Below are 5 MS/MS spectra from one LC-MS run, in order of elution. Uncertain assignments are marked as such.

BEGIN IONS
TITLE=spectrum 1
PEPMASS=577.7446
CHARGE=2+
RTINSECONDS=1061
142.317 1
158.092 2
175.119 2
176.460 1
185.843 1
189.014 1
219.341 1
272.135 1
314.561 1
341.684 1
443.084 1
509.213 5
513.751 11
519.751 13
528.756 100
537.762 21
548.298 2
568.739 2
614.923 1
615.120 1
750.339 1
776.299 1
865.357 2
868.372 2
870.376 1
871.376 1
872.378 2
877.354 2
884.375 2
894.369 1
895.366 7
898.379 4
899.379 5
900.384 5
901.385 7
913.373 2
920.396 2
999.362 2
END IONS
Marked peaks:
175.119 → y1+
750.339 → y6+
865.357 → b7+
158.092 → y1-NH3+
272.135 → y2-H2O+
568.739 → prec-H2O++
Assignment: [Acetyl]-M[Oxidation]QSEIAM[Oxidation]DR
Probability correct: 40%
Lower-ranked matches: something unlisted (confidence 60%)

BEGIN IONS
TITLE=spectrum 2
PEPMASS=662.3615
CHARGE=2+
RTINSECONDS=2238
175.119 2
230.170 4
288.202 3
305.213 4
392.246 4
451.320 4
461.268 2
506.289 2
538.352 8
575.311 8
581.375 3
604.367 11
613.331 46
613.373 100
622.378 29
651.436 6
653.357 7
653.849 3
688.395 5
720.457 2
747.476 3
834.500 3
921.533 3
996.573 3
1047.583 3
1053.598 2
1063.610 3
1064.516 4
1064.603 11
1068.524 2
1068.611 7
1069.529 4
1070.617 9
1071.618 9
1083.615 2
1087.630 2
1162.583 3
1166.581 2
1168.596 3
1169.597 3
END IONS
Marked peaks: nothing assigned
Assignment: not identified

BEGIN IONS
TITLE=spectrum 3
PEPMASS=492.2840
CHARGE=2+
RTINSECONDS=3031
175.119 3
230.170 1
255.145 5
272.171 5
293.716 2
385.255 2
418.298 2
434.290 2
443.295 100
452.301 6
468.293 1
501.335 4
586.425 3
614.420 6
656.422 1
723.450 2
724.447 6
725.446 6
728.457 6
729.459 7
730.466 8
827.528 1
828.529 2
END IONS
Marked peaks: nothing assigned
Assignment: unidentified

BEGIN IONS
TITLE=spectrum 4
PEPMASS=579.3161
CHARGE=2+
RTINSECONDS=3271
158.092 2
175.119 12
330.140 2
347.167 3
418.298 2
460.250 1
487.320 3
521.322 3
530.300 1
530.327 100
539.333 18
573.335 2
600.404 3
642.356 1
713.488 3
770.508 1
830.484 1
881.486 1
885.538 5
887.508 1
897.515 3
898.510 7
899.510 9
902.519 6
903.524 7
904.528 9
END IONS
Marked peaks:
175.119 → y1+
347.167 → y3+
460.250 → y4+
573.335 → y5+
418.298 → b1+
158.092 → y1-NH3+
330.140 → y3-NH3+
642.356 → y6-H3PO4+
487.320 → b2-H3PO4+
600.404 → b3-H3PO4+
713.488 → b4-H3PO4+
770.508 → b5-H3PO4+
885.538 → b6-H3PO4+
530.327 → prec-H3PO4++
Assignment: [TMTpro]-LS[Phospho]LIGDR
Probability correct: 99%
Mods: a TMTpro tag on the N-terminus and phosphorylation on S2
Formula: C41[13C]7H86N11[15N]2O17P
Precursor mass error: -0.1 ppm
Matched intensity: 67%

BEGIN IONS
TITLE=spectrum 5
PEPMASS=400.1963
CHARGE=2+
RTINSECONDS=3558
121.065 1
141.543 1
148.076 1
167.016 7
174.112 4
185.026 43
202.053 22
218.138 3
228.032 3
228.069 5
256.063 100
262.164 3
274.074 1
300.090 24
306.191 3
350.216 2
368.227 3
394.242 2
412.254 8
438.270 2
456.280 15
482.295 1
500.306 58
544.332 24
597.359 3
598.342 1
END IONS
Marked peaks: nothing assigned
Assignment: unassigned

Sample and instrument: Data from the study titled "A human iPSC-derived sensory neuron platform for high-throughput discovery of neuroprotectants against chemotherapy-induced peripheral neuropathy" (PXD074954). The sample comes from Homo sapiens. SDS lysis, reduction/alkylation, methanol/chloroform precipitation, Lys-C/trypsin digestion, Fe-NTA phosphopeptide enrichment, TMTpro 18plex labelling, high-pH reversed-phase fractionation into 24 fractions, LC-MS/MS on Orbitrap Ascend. Recorded for this sample: run type: fraction series; extract: Fe-NTA phosphopeptide enrichment; fraction: 10. The protein sample was treated with trypsin for digestion. Instrument = Orbitrap Ascend; fragmentation = HCD.